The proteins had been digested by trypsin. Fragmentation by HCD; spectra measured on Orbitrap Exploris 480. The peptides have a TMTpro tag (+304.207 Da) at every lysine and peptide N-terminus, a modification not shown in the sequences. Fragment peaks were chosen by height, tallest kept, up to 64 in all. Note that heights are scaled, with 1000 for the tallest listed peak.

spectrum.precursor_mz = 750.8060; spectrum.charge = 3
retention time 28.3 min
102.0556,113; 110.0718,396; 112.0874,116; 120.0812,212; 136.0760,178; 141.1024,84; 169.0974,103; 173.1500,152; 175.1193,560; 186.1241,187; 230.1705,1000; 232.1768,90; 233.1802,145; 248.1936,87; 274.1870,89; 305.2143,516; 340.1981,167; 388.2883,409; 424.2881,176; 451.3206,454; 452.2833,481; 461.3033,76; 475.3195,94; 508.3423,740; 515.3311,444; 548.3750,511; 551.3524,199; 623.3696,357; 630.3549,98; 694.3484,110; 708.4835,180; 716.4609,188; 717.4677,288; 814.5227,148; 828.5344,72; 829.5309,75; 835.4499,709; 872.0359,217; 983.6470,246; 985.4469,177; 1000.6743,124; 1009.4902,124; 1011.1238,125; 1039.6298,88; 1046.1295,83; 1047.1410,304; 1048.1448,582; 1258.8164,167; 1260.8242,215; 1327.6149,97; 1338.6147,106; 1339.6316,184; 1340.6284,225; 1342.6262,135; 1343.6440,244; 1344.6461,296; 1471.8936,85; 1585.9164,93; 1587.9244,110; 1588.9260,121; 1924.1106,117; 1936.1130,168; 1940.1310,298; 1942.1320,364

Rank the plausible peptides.
FVKKPDDGK
Certainty: secure
Competing matches: none close

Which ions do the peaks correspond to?
- F immonium, 120.0812
- tag ion, 305.2143
- a1, 424.2881
- y1, 451.3206
- b1, 452.2833
- y2, 508.3423
- b2, 551.3524
- y3, 623.3696
- b4(2+), 708.4835
- b6(2+), 814.5227
- y5, 835.4499
- b7(2+), 872.0359
- b3, 983.6470